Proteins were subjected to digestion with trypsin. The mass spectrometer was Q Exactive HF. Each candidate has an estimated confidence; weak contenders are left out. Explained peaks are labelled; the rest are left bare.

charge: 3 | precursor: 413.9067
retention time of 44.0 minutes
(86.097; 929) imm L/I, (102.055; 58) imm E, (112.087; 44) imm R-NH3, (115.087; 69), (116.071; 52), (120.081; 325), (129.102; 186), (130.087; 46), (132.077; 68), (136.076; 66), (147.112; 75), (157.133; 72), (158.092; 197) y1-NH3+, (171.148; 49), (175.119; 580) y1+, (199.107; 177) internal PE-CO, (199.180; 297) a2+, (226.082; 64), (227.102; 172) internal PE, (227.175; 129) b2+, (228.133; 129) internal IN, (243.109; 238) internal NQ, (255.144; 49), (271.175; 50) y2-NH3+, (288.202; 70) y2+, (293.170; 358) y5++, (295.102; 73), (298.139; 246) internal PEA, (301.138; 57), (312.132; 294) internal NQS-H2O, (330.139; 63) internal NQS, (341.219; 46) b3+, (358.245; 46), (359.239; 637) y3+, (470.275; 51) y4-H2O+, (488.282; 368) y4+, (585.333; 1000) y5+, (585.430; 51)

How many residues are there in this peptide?
It has 11 residues.

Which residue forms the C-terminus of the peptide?
Arginine [R].

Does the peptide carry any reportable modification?
No modification to report.

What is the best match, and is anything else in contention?
IINQSVPEALR
Assignment confidence: confident, 99%

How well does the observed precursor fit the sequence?
Computed m/z 413.9067, giving 0.0 ppm error.

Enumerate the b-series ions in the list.
b2 and b3.